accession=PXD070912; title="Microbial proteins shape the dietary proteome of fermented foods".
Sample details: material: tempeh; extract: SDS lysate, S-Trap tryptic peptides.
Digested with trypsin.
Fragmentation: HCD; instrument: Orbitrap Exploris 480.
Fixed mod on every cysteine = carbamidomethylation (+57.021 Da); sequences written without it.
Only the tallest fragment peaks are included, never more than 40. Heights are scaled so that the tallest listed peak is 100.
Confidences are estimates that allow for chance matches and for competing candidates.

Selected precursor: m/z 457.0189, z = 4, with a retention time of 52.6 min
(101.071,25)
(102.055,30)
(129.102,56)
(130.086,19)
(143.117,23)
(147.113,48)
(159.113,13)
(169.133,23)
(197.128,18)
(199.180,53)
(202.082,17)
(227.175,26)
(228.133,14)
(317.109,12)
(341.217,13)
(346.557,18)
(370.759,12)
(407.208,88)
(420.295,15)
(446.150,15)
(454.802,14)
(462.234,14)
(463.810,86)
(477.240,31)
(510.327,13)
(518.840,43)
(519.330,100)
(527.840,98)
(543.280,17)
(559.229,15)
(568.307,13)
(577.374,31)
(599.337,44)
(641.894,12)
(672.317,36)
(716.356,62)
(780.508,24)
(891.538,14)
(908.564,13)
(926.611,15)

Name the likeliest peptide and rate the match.
#1 IINSDEVQSVVRPIKK, almost certain, 99%

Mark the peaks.
519.33: y9-NH3^2+, 527.84: y9^2+, 463.81: y8^2+, 129.10: y1-H2O, 199.18: a2, 147.11: y1, 672.32: b6, 577.37: y10^2+, 102.06: Imm-E, 227.18: b2, 101.07: Imm-Q, 130.09: y1-NH3, 543.28: b5, 202.08: NS internal, 446.15: NSDE internal, 926.61: y8, 420.30: y7^2+, 228.13: IN internal, 454.80: y8-H2O^2+, 341.22: b3, 641.89: y11^2+, 317.11: NSD internal, 370.76: y6^2+

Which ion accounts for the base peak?
mz=519.330; ion=y9-NH3^2+; description=the last 9 residues (QSVVRPIKK), charge 2+ after loss of ammonia

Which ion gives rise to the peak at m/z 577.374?
The signal at m/z 577.374 corresponds to y10^2+, namely the last 10 residues (VQSVVRPIKK), charge 2+.